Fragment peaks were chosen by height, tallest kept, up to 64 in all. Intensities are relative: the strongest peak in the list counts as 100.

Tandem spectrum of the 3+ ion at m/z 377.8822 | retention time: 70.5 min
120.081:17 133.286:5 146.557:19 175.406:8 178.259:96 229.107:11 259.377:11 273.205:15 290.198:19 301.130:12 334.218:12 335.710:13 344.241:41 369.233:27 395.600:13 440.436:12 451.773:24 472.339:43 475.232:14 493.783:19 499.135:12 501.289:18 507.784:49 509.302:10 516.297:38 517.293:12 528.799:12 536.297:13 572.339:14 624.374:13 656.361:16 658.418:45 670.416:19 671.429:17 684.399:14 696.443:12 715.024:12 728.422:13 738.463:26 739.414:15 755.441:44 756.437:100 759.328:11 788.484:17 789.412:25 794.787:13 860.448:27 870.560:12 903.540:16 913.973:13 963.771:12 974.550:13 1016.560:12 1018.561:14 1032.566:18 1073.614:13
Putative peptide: VRAKWFPEV, probability 99%
Modified residues: none
Monoisotopic mass: 1130.6237 Da
Cleavages seen: 7 of 8
From protein: Ras-related C3 botulinum toxin substrate 2 (RAC2, P15153)
Position in protein: 93-101
Taxon: Homo sapiens
Residues whose order the peaks leave open: F6-P7
Matched peaks:
- 1032.566: y8
- 475.232: z4
- 789.412: z6 +KW
- 860.448: z7 +A
- 1016.560: z8 +R
- 507.784: b8²⁺
- 273.205: c2 +VR
- 344.241: c3 +A
- 472.339: c4 +K
- 658.418: c5 +W
- 451.773: c7²⁺ +FP
- 516.297: c8²⁺ +E
- 120.081: b2-NH3²⁺
- 624.374: b5-NH3

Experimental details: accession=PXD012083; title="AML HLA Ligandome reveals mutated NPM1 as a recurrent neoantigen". Sample species: Homo sapiens. The peptides were analyzed without enzymatic digestion. Fragmentation type: EThcD.